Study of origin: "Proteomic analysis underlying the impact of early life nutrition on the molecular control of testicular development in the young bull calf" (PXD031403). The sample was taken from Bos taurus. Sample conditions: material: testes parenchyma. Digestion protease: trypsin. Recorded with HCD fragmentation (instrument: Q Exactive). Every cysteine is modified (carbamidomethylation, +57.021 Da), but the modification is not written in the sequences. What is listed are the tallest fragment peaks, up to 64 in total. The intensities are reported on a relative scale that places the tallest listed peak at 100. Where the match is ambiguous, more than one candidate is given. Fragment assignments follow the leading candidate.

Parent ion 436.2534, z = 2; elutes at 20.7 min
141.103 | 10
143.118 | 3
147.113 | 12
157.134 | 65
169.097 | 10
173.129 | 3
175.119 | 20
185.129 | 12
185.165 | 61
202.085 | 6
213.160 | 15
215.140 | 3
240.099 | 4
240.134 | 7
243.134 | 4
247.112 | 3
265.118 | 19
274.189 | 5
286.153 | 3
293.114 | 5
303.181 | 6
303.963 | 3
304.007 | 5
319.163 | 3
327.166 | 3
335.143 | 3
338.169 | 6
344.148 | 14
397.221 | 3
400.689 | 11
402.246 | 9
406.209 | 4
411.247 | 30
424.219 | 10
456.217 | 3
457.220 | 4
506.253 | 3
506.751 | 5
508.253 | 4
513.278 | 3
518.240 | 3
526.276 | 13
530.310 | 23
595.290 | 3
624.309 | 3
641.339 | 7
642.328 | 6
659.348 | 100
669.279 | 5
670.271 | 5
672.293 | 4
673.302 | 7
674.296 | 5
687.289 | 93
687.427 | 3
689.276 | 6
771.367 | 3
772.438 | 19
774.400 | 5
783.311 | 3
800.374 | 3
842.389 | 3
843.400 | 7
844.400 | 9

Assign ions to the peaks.
ion	m/z
y1 +R	175.119
y2 +Q	303.181
y3 +V	402.246
y4 +Q	530.310
y5 +E	659.348
y6 +I	772.438
b2 +VI	213.160
y2-NH3	286.153
y4-NH3	513.278
y5-H2O	641.339
y5-NH3	642.328
a2	185.165

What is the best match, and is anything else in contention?
VIEQVQR
Confidence in the match: 0.99
Lower-ranked matches: n/a